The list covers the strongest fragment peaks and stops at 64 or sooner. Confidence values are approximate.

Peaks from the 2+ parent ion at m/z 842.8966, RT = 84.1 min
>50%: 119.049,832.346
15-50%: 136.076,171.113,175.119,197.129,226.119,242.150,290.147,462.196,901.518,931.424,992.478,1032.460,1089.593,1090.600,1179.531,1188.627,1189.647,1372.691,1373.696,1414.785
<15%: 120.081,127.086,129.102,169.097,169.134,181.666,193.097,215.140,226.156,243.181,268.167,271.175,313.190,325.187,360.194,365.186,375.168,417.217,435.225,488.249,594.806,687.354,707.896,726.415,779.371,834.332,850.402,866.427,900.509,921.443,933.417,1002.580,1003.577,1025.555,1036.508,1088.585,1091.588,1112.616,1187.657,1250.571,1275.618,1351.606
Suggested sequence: GYITAFTVPASDGDDR
Probability correct: 98%
Mods: none
Chemical formula: C73H109N19O27
Calculated monoisotopic mass: 1683.7740 Da
Precursor error: +2.7 ppm
Matched intensity: 37%
Source protein: Acyl-AMP synthetase (fadD31, I6Y7V6)
Position in protein: 531-546
Precursor neutral mass: 1683.779 Da
Fragment annotation: 120.081 [immonium F], 136.076 [immonium Y], 175.119 [y1], 193.097 [a2], 268.167 [VPA internal], 290.147 [y2], 417.217 [b4-H2O], 435.225 [b4], 462.196 [y4], 488.249 [b5-H2O], 832.346 [y8], 931.424 [y9], 1032.460 [y10], 1179.531 [y11], 1250.571 [y12], 1351.606 [y13]
Apparently also in the isolation window: VAAAPSPVAAAFNDEVR (2+), giving 171.113 [b2], 242.150 [b3], 313.190 [b4], 779.371 [y6], 921.443 [y8], 992.478 [y9], 1372.691 [y13]

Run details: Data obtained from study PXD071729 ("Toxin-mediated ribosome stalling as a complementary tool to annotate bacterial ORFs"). Biological source: Mycobacterium tuberculosis H37Rv. Proteins were proteolysed with trypsin. Acquisition instrument: Orbitrap Eclipse.